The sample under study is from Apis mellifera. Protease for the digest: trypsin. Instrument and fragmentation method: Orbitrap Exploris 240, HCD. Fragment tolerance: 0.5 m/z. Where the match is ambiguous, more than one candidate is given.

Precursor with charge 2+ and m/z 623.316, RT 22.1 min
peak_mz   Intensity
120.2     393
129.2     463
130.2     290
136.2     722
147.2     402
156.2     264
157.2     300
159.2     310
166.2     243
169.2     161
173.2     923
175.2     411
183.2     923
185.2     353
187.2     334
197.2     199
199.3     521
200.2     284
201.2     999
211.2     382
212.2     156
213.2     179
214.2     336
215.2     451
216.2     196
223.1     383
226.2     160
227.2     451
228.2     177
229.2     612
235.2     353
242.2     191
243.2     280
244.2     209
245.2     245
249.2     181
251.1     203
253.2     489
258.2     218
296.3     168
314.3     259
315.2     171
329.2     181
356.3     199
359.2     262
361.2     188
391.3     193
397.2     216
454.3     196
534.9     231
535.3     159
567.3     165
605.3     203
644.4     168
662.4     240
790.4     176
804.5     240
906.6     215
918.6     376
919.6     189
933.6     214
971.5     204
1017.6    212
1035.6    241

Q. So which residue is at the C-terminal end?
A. Arginine, symbol R.

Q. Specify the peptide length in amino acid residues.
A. It has 12 residues.

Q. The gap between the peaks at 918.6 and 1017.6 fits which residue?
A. gap=99.0; residue=valine (V); residue mass=99.1

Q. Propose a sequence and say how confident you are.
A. VEVGAQGMDALR
ID confidence: 99%

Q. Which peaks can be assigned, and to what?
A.
- 201.2: a2
- 229.2: b2
- 175.2: y1
- 211.2: b2-H2O
- 918.6: y9
- 157.2: y1-H2O
- 359.2: y3
- 662.4: y6
- 1017.6: y10
- 605.3: y5
- 919.6: y9 isotope
- 790.4: y7
- 644.4: y6-H2O
- 567.3: b6-NH3

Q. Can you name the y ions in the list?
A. y1, y3, y5, y6, y7, y9 and y10.

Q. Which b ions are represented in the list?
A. b2.